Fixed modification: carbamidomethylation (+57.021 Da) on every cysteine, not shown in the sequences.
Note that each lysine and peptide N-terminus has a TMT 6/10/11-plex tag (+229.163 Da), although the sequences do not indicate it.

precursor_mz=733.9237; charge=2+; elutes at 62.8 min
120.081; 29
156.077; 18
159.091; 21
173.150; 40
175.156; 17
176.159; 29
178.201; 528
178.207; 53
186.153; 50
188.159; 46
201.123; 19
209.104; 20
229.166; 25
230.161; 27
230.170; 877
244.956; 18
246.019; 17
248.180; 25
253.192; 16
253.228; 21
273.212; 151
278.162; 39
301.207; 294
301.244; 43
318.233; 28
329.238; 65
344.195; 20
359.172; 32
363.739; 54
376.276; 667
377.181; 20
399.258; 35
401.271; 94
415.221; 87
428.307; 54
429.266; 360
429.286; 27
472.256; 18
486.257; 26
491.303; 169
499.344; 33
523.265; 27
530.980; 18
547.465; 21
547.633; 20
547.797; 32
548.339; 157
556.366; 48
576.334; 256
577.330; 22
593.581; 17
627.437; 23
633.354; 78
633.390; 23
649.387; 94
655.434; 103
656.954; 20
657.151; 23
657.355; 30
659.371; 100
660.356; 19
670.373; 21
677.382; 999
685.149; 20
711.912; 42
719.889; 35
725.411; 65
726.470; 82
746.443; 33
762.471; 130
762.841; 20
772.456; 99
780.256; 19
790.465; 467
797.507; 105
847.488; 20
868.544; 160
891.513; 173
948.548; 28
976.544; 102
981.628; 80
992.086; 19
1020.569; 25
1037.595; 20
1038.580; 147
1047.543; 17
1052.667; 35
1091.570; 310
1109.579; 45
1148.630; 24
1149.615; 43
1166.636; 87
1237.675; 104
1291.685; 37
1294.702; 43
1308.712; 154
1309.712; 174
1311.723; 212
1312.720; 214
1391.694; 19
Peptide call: AQFTIWDK, 0.99
Monoisotopic mass: 1465.8335 Da; Mass error: -0.4 ppm; Backbone bonds with an ion: 7 of 7; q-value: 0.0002; Source protein: Large ribosomal subunit protein mL39 (Mrpl39, Q9JKF7); Position in protein: 305-312; Protein's organism: Mus musculus
Fragment assignments: 677.382 (b4); 230.170 (tag ion); 376.276 (y1); 790.465 (b5); 429.266 (b2); 1091.570 (b7); 301.207 (b1); 576.334 (b3); 891.513 (y5); 491.303 (y2); 548.339 (a3); 273.212 (a1); 1038.580 (y6); 762.471 (a5); 976.544 (b6); 659.371 (b4-H2O); 772.456 (b5-H2O); 649.387 (a4); 401.271 (a2); 1166.636 (y7); 725.411 (precursor-NH3^2); 1149.615 (y7-NH3); 359.172 (internal QFT-H2O); 120.081 (imm. F); 948.548 (a6); 1020.569 (y6-H2O); 1148.630 (y7-H2O); 159.091 (imm. W); 377.181 (internal QFT); 660.356 (b4-NH3)

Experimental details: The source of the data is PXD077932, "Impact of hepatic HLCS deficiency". The sample is from Mus musculus. Conditions of this sample: run type: fraction series; material: liver; genotype: Hlcs floxed; time: 24 h fasted; tmt mix: eGFP-injected control and iCre-injected Hlcs liver knockout; fraction: 11. Protease used: trypsin. Spectra from Orbitrap Fusion Lumos, fragmentation method HCD.